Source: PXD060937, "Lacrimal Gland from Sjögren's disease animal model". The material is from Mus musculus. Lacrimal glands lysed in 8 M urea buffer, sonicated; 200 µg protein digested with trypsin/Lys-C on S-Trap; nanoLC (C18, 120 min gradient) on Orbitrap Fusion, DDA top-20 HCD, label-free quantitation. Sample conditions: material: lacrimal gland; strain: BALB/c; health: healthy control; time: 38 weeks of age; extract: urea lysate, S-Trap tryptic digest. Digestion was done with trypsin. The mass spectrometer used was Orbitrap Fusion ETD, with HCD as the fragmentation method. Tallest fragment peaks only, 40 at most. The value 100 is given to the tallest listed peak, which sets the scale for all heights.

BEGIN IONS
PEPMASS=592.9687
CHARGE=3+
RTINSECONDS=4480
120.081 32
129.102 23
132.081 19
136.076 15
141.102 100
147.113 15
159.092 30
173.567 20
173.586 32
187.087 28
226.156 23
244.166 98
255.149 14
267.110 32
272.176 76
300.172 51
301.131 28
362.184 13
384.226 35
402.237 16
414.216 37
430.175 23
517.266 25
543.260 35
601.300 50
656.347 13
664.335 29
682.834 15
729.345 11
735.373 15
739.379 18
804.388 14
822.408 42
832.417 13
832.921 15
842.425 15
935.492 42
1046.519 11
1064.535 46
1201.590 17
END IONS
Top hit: LWLYHELSAFN(deam)GTPK (0.99)
Error: -2.2 ppm
Bond coverage: 13 of 14
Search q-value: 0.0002
Protein: Secretoglobin family 2B member 24 (Scgb2b24, Q7M747)
Location: 40-54
Taxon: Mus musculus
Measured neutral mass: 1775.884 Da
Order taken from the database: G12-T13
Annotated peaks: 120.08 (immonium F) | 129.10 (y1-H2O) | 136.08 (immonium Y) | 147.11 (y1) | 159.09 (immonium W) | 226.16 (y2-H2O) | 244.17 (y2) | 267.11 (int. HE) | 272.18 (a2) | 300.17 (b2) | 301.13 (int. YH) | 384.23 (y4-H2O) | 402.24 (y4) | 414.22 (int. LYH) | 430.18 (int. YHE) | 517.27 (y5) | 543.26 (int. LYHE) | 601.30 (y11++) | 664.34 (y6) | 682.83 (y12++) | 735.37 (y7) | 739.38 (y13++) | 804.39 (y8-H2O) | 822.41 (y8) | 832.42 (y14++) | 832.92 (y14++ isotope) | 842.43 (b6) | 935.49 (y9) | 1046.52 (y10-H2O) | 1064.54 (y10) | 1201.59 (y11)